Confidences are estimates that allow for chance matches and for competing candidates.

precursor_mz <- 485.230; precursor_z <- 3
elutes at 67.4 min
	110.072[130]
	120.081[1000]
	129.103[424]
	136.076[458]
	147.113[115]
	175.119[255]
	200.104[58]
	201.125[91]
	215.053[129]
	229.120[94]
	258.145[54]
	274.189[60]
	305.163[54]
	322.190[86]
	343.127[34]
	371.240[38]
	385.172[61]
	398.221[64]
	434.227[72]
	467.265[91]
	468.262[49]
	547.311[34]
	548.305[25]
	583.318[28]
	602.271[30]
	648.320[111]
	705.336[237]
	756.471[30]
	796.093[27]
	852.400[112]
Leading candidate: LDSSAQFGYYFR 0.99
Mods: none; Protein match: DNA mismatch repair protein Msh2 (Msh2, P43247); Neutral mass: 1452.668 Da; Order not fixed by the main ion series: L1-D2, S3-Q6
Annotated peaks:
120.081,immonium F
136.076,immonium Y
175.119,y1+
200.104,internal AQ
201.125,a2+
229.120,b2+
305.163,y2-NH3+
322.190,y2+
385.172,b4-H2O+
602.271,b6+
648.320,y4+
705.336,y5+
852.400,y6+

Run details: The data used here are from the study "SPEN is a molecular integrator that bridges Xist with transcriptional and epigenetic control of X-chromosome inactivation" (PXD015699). Organism(s): Mus musculus. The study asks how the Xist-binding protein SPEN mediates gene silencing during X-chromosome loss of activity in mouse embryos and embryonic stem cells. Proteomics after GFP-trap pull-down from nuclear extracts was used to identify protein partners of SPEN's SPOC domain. Sample conditions: material: nuclear extract; extract: GFP-trap immunoprecipitate. Digestion enzyme: trypsin. Peptides were fragmented with HCD and the spectra were recorded on Q Exactive HF-X.